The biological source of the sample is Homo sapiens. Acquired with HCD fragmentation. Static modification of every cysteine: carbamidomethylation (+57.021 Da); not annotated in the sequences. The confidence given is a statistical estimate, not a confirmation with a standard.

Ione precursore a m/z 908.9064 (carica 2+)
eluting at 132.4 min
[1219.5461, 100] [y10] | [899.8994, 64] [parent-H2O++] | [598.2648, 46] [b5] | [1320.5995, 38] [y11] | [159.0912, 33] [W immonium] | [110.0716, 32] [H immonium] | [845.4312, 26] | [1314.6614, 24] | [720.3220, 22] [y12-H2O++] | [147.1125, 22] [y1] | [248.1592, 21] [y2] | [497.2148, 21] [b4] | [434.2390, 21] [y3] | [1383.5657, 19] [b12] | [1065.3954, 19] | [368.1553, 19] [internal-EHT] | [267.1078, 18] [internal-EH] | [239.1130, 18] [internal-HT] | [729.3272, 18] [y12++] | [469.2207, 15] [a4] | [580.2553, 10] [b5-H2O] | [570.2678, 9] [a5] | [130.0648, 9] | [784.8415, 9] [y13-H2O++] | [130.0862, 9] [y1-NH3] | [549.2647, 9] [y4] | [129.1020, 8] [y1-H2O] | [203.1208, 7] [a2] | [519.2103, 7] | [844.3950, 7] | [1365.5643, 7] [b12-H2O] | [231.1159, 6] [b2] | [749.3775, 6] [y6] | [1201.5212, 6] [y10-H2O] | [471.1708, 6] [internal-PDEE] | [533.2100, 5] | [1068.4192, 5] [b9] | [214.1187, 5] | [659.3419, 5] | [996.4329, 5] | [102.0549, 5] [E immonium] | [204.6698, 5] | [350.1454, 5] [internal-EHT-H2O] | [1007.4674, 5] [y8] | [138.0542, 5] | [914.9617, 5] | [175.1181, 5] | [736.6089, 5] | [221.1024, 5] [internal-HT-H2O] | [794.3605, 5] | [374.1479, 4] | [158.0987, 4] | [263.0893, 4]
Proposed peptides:
  MVEHTPDEESIDWTK, very strong
Precursor mass error: -0.2 ppm
Intensity explained: 81%
Bond coverage: 10 of 14
Protein match: Vesicular integral-membrane protein VIP36 (LMAN2, Q12907)
Location: 277-291
Precursor neutral mass: 1815.798 Da
Order taken from the database: M1-V2, P6-D7, S10-I11